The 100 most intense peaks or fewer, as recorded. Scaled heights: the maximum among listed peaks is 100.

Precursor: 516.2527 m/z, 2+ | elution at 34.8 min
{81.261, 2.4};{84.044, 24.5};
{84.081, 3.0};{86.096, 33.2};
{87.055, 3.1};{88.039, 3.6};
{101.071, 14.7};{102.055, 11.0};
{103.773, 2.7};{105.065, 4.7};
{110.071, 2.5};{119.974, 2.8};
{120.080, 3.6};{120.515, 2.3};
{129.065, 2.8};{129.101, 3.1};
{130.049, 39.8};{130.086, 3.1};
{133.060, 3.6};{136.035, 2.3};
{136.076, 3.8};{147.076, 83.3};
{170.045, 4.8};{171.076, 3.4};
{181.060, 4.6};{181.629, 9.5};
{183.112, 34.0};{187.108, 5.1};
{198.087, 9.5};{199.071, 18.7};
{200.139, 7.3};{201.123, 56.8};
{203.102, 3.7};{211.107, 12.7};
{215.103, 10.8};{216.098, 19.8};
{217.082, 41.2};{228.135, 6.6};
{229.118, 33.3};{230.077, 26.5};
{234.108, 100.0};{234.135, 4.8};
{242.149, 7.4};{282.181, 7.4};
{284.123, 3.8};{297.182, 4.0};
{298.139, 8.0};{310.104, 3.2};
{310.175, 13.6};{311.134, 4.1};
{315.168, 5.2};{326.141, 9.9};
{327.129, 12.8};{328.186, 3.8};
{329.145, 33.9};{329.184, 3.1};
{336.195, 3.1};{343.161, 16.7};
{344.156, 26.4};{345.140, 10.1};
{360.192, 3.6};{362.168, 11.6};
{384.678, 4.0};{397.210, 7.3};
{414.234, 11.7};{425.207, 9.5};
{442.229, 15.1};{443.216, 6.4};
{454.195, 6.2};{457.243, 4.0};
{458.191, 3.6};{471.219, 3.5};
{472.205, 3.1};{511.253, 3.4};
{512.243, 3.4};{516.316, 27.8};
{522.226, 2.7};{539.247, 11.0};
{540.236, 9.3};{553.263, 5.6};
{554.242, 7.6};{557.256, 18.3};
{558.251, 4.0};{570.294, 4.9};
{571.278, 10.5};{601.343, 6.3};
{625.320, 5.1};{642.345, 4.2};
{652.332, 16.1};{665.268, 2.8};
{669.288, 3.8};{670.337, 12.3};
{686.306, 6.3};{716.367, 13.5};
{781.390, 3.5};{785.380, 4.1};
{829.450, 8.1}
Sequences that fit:
- EVVDNIQSQ: 99%
Modifications: none; Monoisotopic mass: 1030.4931 Da; Mass error: -2.2 ppm; Matched intensity: 69%; Bonds covered: 7 of 8; Observed mass: 1030.491 Da; Order not shown by the fragments: E1-V2
Assignments:
- immonium E-H2O, 84.044
- immonium L/I, 86.096
- immonium N, 87.055
- immonium D, 88.039
- immonium Q, 101.071
- a1, 102.055
- y1-H2O, 129.065
- y1-NH3, 130.049
- y1, 147.076
- internal VD-CO, 187.108
- internal NI-CO, 200.139
- a2, 201.123
- b2-H2O, 211.107
- internal VD, 215.103
- y2-H2O, 216.098
- y2-NH3, 217.082
- internal NI, 228.135
- b2, 229.118
- internal DN, 230.077
- y2, 234.108
- internal IQ, 242.149
- b3-H2O, 310.175
- b3, 328.186
- internal VDN, 329.145
- internal IQS, 329.184
- internal DNI, 343.161
- y3-H2O, 344.156
- y3-NH3, 345.140
- y3, 362.168
- b4-H2O, 425.207
- internal VDNI, 442.229
- b4, 443.216
- y4-H2O, 457.243
- internal DNIQ, 471.219
- b5-H2O, 539.247
- b5, 557.256
- y5-H2O, 571.278
- a6, 642.345
- b6-H2O, 652.332
- b6, 670.337
- y6-H2O, 686.306
- y7-H2O, 785.380

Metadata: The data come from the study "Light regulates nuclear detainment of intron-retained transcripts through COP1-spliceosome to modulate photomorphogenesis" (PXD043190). Organism: Arabidopsis thaliana. Conditions of this sample: genotype: DCS1 overexpression (YFP tag); treatment: immunoprecipitation bait DCS1 (YFP tag). Enzymatic digestion was performed using trypsin. Note that the data were acquired on Orbitrap Fusion with HCD fragmentation.